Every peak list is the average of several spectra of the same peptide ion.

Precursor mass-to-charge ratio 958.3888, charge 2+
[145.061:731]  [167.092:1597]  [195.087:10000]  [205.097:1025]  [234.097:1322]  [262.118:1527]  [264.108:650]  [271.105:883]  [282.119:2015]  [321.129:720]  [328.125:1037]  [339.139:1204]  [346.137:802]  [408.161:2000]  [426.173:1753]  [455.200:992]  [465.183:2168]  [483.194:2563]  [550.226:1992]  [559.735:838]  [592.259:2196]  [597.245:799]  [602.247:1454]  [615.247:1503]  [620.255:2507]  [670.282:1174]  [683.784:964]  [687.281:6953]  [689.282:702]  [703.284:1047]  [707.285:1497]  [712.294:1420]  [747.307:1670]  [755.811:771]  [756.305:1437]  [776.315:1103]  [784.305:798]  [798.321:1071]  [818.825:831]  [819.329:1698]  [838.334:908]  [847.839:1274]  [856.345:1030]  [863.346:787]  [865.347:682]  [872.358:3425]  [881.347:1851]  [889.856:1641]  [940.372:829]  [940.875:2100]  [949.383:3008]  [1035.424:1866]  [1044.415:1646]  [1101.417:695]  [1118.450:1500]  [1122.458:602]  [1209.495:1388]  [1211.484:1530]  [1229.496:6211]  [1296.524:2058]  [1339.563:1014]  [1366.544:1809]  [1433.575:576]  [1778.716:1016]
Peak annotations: 195.087 is b2 | 687.281 is y7 | 1229.496 is b13 | 872.358 is y9 | 949.383 is parent-H2O++ | 483.194 is b6 | 620.255 is b7 | 592.259 is a7 | 465.183 is b6-H2O | 1296.524 is y13 | 282.119 is b3 | 408.161 is b5-H2O | 550.226 is y6 | 1035.424 is y10 | 881.347 is b10 | 1366.544 is b14 | 426.173 is b5 | 819.329 is b18-NH3++ | 747.307 is b16-NH3++ | 1044.415 is b11 | 889.856 is y19++ | 167.092 is a2 | 1211.484 is b13-H2O | 262.118 is y2 | 615.247 is b13++ | 707.285 is b8 | 602.247 is b7-H2O | 712.294 is b15++ | 1209.495 is y12 | 847.839 is b19-NH3++ | 339.139 is b4 | 776.315 is b9-H2O | 798.321 is y8-NH3 | 703.284 is b15-H2O++ | 856.345 is b19++ | 205.097 is y1 | 1778.716 is y19 | 455.200 is a6 | 683.784 is b14++ | 818.825 is b18-H2O++ | 784.305 is b17++ | 863.346 is b10-H2O | 755.811 is b16++ | 145.061 is internal-GS | 321.129 is b4-H2O | 689.282 is b8-H2O | 1101.417 is b12 | 264.108 is b3-H2O | 1122.458 is y11 | 1433.575 is y14
Top candidate: HGSGSGHSSSYGQHGSGSGW
Estimated probability: 0.99
PTMs: none | Monoisotopic mass: 1914.7630 Da | Explained intensity: 86% | Backbone bonds with an ion: 19 of 19 | Protein match: Hornerin (HRNR, Q86YZ3)

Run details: Source species: Homo sapiens. Precursor fragmentation: HCD.